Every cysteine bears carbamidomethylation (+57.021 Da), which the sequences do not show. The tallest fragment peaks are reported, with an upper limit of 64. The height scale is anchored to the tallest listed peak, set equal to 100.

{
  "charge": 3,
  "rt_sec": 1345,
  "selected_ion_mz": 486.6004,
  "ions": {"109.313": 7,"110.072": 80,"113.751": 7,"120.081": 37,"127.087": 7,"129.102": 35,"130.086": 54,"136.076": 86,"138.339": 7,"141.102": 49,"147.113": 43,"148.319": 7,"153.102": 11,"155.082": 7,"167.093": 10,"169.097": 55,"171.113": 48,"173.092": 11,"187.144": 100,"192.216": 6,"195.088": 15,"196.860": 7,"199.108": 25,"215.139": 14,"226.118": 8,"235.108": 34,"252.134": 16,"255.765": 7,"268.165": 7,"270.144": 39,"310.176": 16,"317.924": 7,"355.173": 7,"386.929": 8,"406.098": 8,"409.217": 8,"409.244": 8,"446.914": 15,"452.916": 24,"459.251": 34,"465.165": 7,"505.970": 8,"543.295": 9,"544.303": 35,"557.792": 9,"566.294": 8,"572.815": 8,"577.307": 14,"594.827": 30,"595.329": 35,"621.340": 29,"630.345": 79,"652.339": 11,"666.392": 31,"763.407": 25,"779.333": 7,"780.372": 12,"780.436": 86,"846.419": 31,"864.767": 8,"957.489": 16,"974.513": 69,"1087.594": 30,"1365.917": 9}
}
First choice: TPATLGHNTRVYK
Estimated confidence: secure, 99%
Error: +0.5 ppm
Explained intensity: 80%
Bond coverage: 11 of 12
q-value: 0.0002
Residues whose order the peaks leave open: T9-R10
Marked peaks:
  147.113 y1
  310.176 y2
  409.244 y3
  666.392 y5
  780.436 y6
  459.251 y7(2+)
  974.513 y8
  1087.594 y9
  544.303 y9(2+)
  594.827 y10(2+)
  630.345 y11(2+)
  452.916 y12(3+)
  199.108 b2
  270.144 b3
  129.102 y1-18
  130.086 y1-17
  763.407 y6-17
  957.489 y8-17
  621.340 y11-18(2+)
  252.134 b3-18
  566.294 b11-17(2+)
  171.113 a2
  141.102 PA-28 internal
  155.082 AT-18 internal
  167.093 GH-28 internal
  169.097 PA internal
  173.092 AT internal
  187.144 TL-28 internal
  195.088 GH internal
  215.139 TL internal
  409.217 TLGH internal
  577.307 PATLGH internal
  110.072 immonium H
  136.076 immonium Y
  595.329 y10(2+) iso1

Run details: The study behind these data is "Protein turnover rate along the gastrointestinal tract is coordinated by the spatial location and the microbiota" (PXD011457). Sample origin: Mus musculus. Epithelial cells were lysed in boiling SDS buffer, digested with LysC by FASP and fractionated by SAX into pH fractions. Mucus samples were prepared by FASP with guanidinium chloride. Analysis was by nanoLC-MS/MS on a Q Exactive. Sample details: fraction: SAX fraction pH 11. Fragment ions were generated by HCD.